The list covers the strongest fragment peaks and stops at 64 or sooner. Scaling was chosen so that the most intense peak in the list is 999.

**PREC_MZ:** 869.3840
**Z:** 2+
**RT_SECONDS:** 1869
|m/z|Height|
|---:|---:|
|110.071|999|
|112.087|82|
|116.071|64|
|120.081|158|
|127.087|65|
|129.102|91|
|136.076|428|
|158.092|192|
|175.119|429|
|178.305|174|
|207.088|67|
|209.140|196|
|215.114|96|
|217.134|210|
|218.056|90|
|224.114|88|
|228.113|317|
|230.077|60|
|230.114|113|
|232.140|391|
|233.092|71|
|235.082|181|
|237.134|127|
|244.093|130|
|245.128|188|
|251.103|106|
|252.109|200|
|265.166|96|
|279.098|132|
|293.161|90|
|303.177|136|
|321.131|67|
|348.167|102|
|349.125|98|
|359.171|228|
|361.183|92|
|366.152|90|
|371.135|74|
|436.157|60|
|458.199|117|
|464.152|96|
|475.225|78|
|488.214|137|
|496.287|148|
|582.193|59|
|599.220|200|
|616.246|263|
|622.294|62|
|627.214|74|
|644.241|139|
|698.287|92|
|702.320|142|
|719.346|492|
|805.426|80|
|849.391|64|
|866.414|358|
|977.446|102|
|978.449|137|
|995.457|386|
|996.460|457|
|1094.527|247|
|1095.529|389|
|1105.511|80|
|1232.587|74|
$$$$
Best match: YDNNHVEFPFNEGR (confidence 99%)
Chemical formula: C77H104N22O25
Monoisotopic mass: 1736.7543 Da
Precursor error: -0.5 ppm
Share of listed intensity explained: 70%
Bond coverage: 10 of 13
Precursor neutral mass: 1736.753 Da
Stretches of unproven order: Y1-D2, N3-H5
Labelled peaks: 175.119 y1, 232.140 y2, 361.183 y3, 475.225 y4, 622.294 y5, 719.346 y6, 866.414 y7, 995.457 y8, 1094.527 y9, 279.098 b2, 644.241 b5, 158.092 y1-NH3, 215.114 y2-NH3, 458.199 y4-NH3, 702.320 y6-NH3, 849.391 y7-NH3, 977.446 y8-H2O, 627.214 b5-NH3, 251.103 a2, 616.246 a5, 209.140 internal HV-CO, 217.134 internal FP-CO, 224.114 internal NH-CO, 230.077 internal DN, 237.134 internal HV, 244.093 internal NE, 245.128 internal FP, 252.109 internal NH, 359.171 internal PFN, 366.152 internal NNH, 488.214 internal PFNE, 110.071 immonium H, 112.087 immonium R-NH3, 120.081 immonium F, 136.076 immonium Y, 996.460 y8 M+1

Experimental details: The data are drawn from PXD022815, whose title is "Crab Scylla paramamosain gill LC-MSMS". Species sampled: Scylla paramamosain. Proteolysis: trypsin. The instrument in this experiment was Orbitrap Fusion Lumos; ions were fragmented by HCD.